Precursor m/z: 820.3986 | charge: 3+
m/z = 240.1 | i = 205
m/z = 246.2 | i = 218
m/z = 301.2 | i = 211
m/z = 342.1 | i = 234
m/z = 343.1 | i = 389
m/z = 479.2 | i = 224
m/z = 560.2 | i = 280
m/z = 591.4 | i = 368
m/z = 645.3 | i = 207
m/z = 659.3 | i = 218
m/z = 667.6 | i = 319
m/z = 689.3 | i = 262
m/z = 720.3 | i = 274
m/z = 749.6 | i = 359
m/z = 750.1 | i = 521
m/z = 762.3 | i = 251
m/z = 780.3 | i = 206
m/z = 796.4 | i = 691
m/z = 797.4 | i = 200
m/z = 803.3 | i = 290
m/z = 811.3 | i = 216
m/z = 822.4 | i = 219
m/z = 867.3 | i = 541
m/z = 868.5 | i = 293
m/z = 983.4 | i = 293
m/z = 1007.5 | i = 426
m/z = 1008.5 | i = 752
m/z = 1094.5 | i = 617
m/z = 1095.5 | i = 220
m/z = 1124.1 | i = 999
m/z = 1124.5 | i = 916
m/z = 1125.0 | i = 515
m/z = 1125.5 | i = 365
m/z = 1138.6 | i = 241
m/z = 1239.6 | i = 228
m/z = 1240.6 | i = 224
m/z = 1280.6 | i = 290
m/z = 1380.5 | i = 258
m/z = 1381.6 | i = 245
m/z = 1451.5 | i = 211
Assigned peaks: y5+ at 591.4, y6+ at 720.3, y19+++ at 750.1, y7+ at 867.3, y7+ 13C at 868.5, b9+ at 1008.5, y19++ at 1124.1, y10+ at 1239.6, y10+ 13C at 1240.6, y12+ at 1451.5
Match: LVPVERNAEPDEQDFEKSNSR
ID confidence: 90%
PTMs: none
Formula: C103H163N31O39
Theoretical neutral mass: 2458.1724 Da
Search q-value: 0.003
Source protein: Elongin-A (ELOA, Q14241)
Residues: 75-95
Observed mass: 2458.174 Da
Order taken from the database: L1-V2, P3-E9, P10-D11, E12-D14, K17-R21

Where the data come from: This one is from Homo sapiens. Proximity labeling with split TurboID in HEK293A cells co-transfected with NTD-RRP1B and CTD-PP1g, labeled with biotin for 4 h, to identify proteins near the RRP1B–PP1γ complex. Biotinylated proteins were affinity-purified and either digested on-bead or separated by SDS-PAGE. Streptavidin-agarose affinity purification of biotinylated proteins from one 15 cm dish; on-bead tryptic digestion; LC-MS/MS on LTQ Orbitrap with 45 or 60 min gradients; MaxQuant analysis. Recorded for this sample: strain: HEK293A; material: cells; genotype: co-transfected NTD-RRP1B and CTD-PP1g split TurboID; treatment: biotin labeling; time: 4 h biotin labeling; extract: streptavidin affinity purification, on-bead digestion. Digestion: trypsin. Data were collected with HCD fragmentation on LTQ Orbitrap. Fragment masses are of low resolution, good to about 0.5 m/z.